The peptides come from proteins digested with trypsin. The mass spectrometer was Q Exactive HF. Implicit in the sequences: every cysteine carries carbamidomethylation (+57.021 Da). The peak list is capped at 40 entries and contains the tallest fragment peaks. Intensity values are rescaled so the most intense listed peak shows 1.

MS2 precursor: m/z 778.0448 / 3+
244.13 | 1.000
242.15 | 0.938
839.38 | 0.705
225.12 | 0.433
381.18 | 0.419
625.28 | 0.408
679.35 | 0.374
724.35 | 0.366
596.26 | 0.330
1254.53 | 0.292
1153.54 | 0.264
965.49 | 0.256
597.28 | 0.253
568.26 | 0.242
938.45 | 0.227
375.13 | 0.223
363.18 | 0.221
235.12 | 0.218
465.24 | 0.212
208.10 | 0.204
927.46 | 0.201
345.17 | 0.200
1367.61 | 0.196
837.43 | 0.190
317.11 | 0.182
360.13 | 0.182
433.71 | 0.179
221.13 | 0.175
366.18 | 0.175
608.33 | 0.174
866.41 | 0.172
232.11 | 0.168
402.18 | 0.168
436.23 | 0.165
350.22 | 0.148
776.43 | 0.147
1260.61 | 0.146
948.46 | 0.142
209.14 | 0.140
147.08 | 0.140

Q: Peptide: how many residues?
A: 20 residues long.

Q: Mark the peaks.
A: y1 147.08, b2-NH3 225.12, b2 242.15, y2 244.13, int SND 317.11, int LHV 350.22, y3-H2O 363.18, int DLH 366.18, y3 381.18, b3 402.18, b7++ 433.71, int AQVH 436.23, int VDLH 465.24, y5 608.33, y6 679.35, y7 839.38, b7 866.41, y8 938.45, b8-NH3 948.46, b8 965.49, y11 1254.53, y12 1367.61

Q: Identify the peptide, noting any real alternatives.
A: LQCVDLHVISNDVCAQVHPQ
Confidence: secure, 99%

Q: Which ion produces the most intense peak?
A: Ion: y2. m/z: 244.13. Corresponds to the last 2 residues (PQ), charge 1+.